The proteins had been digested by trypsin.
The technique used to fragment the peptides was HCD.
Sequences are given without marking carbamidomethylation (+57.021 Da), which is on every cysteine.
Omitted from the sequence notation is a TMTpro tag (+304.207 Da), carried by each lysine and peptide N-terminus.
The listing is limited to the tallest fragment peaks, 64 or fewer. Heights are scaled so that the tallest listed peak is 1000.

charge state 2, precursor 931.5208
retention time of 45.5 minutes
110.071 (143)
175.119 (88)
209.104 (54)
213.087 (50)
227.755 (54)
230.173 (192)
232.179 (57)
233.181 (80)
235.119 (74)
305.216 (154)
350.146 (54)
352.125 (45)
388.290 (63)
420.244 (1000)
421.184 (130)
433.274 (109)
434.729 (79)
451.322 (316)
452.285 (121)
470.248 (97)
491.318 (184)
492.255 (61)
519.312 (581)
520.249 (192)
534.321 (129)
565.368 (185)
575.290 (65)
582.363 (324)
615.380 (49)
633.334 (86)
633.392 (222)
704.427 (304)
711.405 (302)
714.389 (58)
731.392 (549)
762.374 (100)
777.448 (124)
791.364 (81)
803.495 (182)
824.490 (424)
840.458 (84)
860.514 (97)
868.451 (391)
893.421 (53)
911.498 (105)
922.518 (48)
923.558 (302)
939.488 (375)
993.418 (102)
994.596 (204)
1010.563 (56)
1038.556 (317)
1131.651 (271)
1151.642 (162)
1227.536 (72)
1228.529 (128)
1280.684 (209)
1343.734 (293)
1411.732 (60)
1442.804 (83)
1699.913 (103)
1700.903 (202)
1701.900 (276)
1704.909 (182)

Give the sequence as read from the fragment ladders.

In neutral form, the 2+ precursor at m/z 931.5208 has a mass of 1861.027 Da.

Stepping through the y ions from the C-terminus, beginning from water plus a proton (19.018):
y1 451.322: +432.304 = K(+304.21)
y2 582.363: +131.041 = M
y3 711.405: +129.042 = E
y4 824.490: +113.085 = L/I
y5 923.558: +99.068 = V
y6 994.596: +71.038 = A
y7 1131.651: +137.055 = H
y9 1343.734: +212.083 = a mass that would fit D + P
y10 1442.804: +99.070 = V
From the final y ion to the full peptide (MH+): 419.23 = D with the terminal +304.21

b series, N-terminal residue first, counted from a proton (1.007):
b1 420.244: +419.237 = D with the terminal +304.21
b2 519.312: +99.068 = V
b4 731.392: +212.080 = a mass that would fit D + P
b5 868.451: +137.059 = H
b6 939.488: +71.037 = A
b7 1038.556: +99.068 = V
b8 1151.642: +113.086 = L/I
b9 1280.684: +129.042 = E
b10 1411.732: +131.048 = M
The whole peptide (MH+ - H2O) lies 432.29 above the last b ion, matching K(+304.21)

What the steps support is DV<212.080>HAVLEMK; they leave the rest open. Each L may be isoleucine.

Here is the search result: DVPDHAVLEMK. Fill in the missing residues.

Gap 212.080 -> PD (212.080)
Total: 1861.026 Da calculated, 1861.027 Da from the precursor.

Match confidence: confident
Peak identities:
  451.322 y1
  582.363 y2
  711.405 y3
  824.490 y4
  923.558 y5
  994.596 y6
  1131.651 y7
  1343.734 y9
  1442.804 y10
  420.244 b1
  519.312 b2
  731.392 b4
  868.451 b5
  434.729 b5^2
  939.488 b6
  470.248 b6^2
  1038.556 b7
  1151.642 b8
  1280.684 b9
  1411.732 b10
  491.318 a2
  840.458 a5
  911.498 a6
  1010.563 a7
  922.518 p-H2O^2
  209.104 int HA
  213.087 int PD
  350.146 int PDH
  421.184 int PDHA
  520.249 int PDHAV
  633.334 int PDHAVL
  110.071 imm(H)
  305.216 intact tag